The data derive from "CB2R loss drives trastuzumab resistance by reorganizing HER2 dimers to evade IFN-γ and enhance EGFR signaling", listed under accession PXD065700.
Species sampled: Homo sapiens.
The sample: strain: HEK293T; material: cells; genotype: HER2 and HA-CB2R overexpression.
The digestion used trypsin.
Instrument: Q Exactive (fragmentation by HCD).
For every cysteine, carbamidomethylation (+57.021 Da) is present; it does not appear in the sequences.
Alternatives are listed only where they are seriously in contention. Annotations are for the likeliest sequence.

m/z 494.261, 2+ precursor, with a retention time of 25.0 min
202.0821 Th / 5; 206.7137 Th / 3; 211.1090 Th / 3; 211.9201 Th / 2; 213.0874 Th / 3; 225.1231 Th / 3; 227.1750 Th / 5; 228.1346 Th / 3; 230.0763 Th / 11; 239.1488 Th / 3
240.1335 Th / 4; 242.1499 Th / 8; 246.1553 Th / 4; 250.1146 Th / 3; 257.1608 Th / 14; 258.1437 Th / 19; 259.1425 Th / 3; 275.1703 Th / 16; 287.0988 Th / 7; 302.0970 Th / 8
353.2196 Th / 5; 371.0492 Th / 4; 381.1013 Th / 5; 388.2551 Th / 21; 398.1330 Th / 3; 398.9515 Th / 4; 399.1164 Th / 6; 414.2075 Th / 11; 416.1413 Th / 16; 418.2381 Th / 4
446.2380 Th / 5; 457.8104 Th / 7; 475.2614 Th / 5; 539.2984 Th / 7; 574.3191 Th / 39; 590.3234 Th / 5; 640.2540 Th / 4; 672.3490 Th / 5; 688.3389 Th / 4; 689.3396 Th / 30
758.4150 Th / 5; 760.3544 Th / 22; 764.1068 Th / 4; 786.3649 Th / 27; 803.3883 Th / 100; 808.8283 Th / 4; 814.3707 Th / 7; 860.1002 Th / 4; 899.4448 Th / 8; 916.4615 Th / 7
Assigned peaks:
275.1703 y2 +QK
388.2551 y3 +L
574.3191 y5 +GE
689.3396 y6 +D
803.3883 y7 +N
916.4615 y8 +L
257.1608 y2-H2O
258.1437 y2-NH3
786.3649 y7-NH3
899.4448 y8-NH3
202.0821 int ND-CO
228.1346 int LN
230.0763 int ND
242.1499 int LQ
287.0988 int NDG
302.0970 int DGE
416.1413 int NDGE
Hits:
  ALNDGELQK 99%
PTMs: none | Matched intensity: 67% | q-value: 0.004 | Observed mass: 986.507 Da | Peptide ends: one end was not made by the enzyme | Order not fixed by the main ion series: G5-E6, Q8-K9